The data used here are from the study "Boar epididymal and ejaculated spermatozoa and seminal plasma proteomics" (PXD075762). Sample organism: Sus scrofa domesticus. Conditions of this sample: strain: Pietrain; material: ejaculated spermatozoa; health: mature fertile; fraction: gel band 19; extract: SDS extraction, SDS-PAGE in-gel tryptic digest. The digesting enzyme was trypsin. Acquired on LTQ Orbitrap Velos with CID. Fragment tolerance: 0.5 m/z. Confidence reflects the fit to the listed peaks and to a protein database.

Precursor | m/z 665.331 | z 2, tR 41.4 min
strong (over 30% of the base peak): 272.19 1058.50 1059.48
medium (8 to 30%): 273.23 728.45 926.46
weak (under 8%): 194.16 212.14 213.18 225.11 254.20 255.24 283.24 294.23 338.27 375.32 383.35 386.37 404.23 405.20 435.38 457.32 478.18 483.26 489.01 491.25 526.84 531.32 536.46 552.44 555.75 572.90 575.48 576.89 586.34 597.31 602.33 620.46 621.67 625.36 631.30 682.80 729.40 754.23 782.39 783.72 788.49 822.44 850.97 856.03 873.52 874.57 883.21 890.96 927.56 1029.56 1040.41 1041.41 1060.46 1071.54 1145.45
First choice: GKW[+31.9898]PTPPFDPR
P(correct): 90%
Modifications: dioxidation on W3; Chemical formula: C62H88N16O17; Bonds covered: 4 of 10; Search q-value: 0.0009; Protein: Cytochrome c oxidase subunit (COX6B2, A0A8D0ZCX2); Residues: 12-22; Neutral mass: 1328.647 Da; Stretches of unproven order: G1-W3, P4-T5, P7-D9, P10-R11
Fragment ions: 254.20: y2-18, 255.24: y2-17, 272.19: y2, 404.23: b3, 405.20: b3 13C, 602.33: b5, 631.30: y5, 728.45: y6, 729.40: y6 13C, 926.46: y8, 927.56: y8 13C, 1040.41: b9-18, 1058.50: b9, 1059.48: b9 13C